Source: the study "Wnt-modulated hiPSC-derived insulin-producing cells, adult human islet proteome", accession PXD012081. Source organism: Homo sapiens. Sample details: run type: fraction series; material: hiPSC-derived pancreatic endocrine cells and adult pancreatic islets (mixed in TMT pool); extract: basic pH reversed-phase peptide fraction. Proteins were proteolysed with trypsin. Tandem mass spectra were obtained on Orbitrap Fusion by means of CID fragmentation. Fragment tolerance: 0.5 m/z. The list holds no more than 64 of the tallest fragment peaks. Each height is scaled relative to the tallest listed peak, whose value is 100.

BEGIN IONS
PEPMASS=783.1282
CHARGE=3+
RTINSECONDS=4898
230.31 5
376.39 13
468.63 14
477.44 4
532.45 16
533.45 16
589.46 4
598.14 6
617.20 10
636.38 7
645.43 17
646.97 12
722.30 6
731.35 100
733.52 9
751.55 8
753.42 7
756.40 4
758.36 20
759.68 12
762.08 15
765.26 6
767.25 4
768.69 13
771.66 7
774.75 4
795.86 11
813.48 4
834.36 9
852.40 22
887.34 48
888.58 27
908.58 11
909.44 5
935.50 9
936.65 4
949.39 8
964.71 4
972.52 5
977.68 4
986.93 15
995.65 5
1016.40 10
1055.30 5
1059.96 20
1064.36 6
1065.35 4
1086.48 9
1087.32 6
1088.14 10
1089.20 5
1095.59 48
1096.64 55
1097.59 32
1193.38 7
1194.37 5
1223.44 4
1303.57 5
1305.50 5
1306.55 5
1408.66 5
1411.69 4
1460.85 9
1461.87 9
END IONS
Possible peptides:
* [TMT6plex]-SSQLLEPAVEETTK[TMT6plex]K[TMT6plex] [99%]
Elemental formula: C95[13C]12H182N21[15N]3O33
Calculated mass: 2346.3615 Da
Precursor mass error: +0.6 ppm
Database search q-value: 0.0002
From protein: Protein ELYS (AHCTF1, Q8WYP5)
Location: 1846-1860
Observed mass: 2346.363 Da
What each peak is:
mz,ion
376.39,y1
733.52,y2
834.36,y3
935.50,y4
468.63,y4++
646.97,y7++
1460.85,y9
731.35,y9++
795.86,y10++
852.40,y11++
908.58,y12++
972.52,y13++
1016.40,y14++
532.45,b3
645.43,b4
758.36,b5
887.34,b6
986.93,b14++
977.68,b14-H2O++
936.65,y4 iso1
1461.87,y9 iso1